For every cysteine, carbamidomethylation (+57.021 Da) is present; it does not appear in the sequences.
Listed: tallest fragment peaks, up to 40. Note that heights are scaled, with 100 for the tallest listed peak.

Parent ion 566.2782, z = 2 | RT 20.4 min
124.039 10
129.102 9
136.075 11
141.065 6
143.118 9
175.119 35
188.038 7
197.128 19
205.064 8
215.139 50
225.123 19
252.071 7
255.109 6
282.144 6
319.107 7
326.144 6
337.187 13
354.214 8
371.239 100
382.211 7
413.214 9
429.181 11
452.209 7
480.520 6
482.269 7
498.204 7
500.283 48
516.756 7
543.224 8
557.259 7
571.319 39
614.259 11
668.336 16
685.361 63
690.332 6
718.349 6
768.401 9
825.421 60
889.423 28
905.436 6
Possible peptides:
- ELGM[Oxidation]NAEPVR (confidence 0.99)
Share of listed intensity explained: 79% | Bonds covered: 6 of 9 | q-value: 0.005 | Neutral mass: 1130.542 Da
Labelled peaks: 175.119 = y(1), 197.128 = int(PV), 205.064 = int(GM[Oxidation]), 215.139 = a(2), 225.123 = b(2)-H2O, 282.144 = b(3)-H2O, 319.107 = int(GM[Oxidation]N), 354.214 = y(3)-NH3, 371.239 = y(3), 429.181 = b(4)-H2O, 482.269 = y(4)-H2O, 500.283 = y(4), 543.224 = b(5)-H2O, 571.319 = y(5), 614.259 = b(6)-H2O, 668.336 = y(6)-NH3, 685.361 = y(6), 768.401 = y(7)-CH4SO, 825.421 = y(8)-CH4SO, 889.423 = y(8)

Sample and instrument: Cleavage enzyme: trypsin. Acquired on Q Exactive HF with HCD.